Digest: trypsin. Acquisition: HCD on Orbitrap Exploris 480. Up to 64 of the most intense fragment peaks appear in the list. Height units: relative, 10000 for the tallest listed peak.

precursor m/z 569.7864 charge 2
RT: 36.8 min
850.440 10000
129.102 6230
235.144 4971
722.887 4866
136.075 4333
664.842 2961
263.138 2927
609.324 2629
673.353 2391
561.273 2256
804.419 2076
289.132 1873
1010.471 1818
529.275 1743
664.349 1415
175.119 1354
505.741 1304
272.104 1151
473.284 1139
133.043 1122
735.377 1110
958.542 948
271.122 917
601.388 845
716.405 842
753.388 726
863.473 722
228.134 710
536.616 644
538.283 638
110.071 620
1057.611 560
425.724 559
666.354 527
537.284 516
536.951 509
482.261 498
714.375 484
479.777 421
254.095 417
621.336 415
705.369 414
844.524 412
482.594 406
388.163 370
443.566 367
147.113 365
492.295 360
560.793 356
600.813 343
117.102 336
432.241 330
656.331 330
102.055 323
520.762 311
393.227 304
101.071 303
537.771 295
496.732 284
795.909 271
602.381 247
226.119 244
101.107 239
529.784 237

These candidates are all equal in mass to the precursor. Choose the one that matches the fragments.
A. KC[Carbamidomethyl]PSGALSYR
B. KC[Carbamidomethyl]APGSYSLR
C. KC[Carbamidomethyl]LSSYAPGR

Option A. Matched ions (b and y): 8 for A, 6 for B and 6 for C.

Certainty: very high
Ions assigned: 101.107 a1; 133.043 immonium C(cam); 136.075 immonium Y; 175.119 y1; 271.122 b2-H2O; 272.104 b2-NH3; 289.132 b2; 425.724 y8++; 496.732 y9-H2O++; 505.741 y9++; 561.273 precursor-NH3++; 666.354 y6; 735.377 y7-H2O; 753.388 y7; 850.440 y8; 1010.471 y9
Another precursor seems to contribute: EM[Oxidation]KNEVAFR (2+), giving 393.227 y3; 492.295 y4; 621.336 y5; 863.473 y7